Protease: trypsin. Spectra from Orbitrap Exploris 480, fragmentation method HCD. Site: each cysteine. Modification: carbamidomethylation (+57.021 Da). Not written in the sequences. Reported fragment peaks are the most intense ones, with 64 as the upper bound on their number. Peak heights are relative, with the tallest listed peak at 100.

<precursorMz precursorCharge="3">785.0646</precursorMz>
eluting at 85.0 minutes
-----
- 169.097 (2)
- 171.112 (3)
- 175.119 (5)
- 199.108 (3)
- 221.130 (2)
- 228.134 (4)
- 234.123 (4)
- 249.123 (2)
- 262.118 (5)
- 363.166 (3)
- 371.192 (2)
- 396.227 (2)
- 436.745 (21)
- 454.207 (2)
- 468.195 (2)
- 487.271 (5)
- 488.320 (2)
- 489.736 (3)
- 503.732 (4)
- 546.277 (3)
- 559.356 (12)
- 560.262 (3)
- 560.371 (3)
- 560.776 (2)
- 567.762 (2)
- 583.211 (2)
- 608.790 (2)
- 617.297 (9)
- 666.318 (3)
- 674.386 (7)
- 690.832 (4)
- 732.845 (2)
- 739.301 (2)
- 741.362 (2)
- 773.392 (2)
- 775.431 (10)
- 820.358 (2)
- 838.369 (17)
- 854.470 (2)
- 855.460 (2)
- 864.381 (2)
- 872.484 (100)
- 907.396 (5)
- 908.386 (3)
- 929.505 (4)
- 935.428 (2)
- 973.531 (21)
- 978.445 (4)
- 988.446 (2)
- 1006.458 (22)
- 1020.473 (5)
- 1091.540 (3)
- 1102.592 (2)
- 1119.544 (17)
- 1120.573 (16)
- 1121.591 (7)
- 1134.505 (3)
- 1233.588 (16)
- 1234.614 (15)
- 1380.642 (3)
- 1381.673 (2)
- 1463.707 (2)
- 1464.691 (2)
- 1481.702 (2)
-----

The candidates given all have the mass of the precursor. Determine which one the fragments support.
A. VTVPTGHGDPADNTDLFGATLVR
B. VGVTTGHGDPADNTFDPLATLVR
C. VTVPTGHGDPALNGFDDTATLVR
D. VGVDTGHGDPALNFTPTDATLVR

The peptide is VGVDTGHGDPALNFTPTDATLVR (D). Matched b and y ions: 3 for A, 3 for B, 5 for C and 22 for D.

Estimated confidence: 99%
Interpreted peaks:
175.119 y1
488.320 y4
559.356 y5
674.386 y6
775.431 y7
872.484 y8
436.745 y8(2+)
973.531 y9
487.271 y9(2+)
371.192 b4
666.318 b7
838.369 b9
935.428 b10
1006.458 b11
503.732 b11(2+)
1119.544 b12
1233.588 b13
617.297 b13(2+)
1380.642 b14
690.832 b14(2+)
1481.702 b15
741.362 b15(2+)
854.470 y8-H2O
855.460 y8-NH3
1102.592 y10-H2O
820.358 b9-H2O
988.446 b11-H2O
732.845 b15-NH3(2+)
169.097 internal-PA
171.112 internal-TP-CO
199.108 internal-TP
221.130 internal-FT-CO
228.134 internal-LN
234.123 internal-NF-CO
249.123 internal-FT
262.118 internal-NF
363.166 internal-NFT
396.227 internal-PALN